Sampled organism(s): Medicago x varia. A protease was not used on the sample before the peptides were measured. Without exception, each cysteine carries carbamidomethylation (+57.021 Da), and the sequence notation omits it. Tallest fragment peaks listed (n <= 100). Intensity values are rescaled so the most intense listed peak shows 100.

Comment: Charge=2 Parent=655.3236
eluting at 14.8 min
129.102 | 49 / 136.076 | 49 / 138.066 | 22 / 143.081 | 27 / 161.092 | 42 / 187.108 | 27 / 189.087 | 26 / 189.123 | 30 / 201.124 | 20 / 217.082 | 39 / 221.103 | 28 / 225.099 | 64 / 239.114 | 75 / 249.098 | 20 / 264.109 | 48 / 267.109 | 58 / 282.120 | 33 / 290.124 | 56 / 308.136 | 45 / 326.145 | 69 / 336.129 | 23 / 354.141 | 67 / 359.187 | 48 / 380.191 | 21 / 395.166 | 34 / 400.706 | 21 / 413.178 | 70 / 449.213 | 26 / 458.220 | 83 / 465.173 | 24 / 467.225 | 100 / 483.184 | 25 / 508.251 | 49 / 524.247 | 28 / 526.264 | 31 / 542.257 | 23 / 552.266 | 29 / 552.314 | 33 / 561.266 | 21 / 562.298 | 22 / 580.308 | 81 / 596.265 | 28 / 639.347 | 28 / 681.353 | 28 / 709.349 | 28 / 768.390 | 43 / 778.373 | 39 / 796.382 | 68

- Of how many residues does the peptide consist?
  Length: 12 residues.

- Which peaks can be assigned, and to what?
  y2+ +VA = 189.123 | y5+ +HTD = 542.257 | b2+ +ST = 189.087 | b3+ +H = 326.145 | b4+ +S = 413.178 | b5+ +L = 526.264 | b6+ +L = 639.347 | b7+ +E = 768.390 | b10++ +HTD = 561.266 | y5-H2O+ = 524.247 | b3-H2O+ = 308.136 | b4-H2O+ = 395.166 | b5-H2O+ = 508.251 | a2+ = 161.092 | int HTD-H2O = 336.129 | int HTD = 354.141 | int LEH = 380.191 | int EHTD = 483.184

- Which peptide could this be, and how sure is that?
  STHSLLEHTDVA
Estimated probability: 99%

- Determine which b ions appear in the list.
  b2, b3, b4, b5, b6, b7 and b10.

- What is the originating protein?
  Tubulin alpha chain (11415454, G7JFB0, Medicago truncatula), residues 190 to 201; the same sequence is also encoded elsewhere (other genes: 3).